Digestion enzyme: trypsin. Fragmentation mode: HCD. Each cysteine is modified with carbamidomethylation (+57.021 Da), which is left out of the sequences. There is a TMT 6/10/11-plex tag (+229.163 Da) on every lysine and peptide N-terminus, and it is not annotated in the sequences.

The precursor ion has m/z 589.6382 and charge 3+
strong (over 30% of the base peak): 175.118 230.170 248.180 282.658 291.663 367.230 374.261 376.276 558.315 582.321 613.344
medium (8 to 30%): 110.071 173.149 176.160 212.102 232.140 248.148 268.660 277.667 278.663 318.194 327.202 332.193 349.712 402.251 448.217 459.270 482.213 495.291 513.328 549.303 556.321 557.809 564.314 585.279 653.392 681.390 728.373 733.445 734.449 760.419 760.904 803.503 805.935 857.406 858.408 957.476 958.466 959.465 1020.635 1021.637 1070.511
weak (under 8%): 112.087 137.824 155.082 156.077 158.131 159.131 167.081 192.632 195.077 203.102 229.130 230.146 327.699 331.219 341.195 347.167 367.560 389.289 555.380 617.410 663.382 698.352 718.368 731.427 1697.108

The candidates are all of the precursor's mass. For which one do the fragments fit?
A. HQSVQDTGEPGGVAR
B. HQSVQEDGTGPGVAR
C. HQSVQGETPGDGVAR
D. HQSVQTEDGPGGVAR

D, which is HQSVQTEDGPGGVAR. Matched ions (b and y): 13 for A, 12 for B, 10 for C and 16 for D.

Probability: 99%
Fragment annotation:
110.071  imm H
112.087  imm R-NH3
155.082  internal GP
175.118  y1+
212.102  internal GPG
229.130  y2-NH3+
230.170  intact tag
248.148  b2++
278.663  y6++
282.658  b3-H2O++
291.663  b3++
332.193  b4-H2O++
341.195  b4++
367.230  b1+
402.251  y4+
459.270  y5+
495.291  b2+
556.321  y6+
564.314  b3-H2O+
582.321  b3+
613.344  y7+
653.392  a4+
663.382  b4-H2O+
681.390  b4+
728.373  y8+
857.406  y9+
858.408  y9+ isotope
958.466  y10+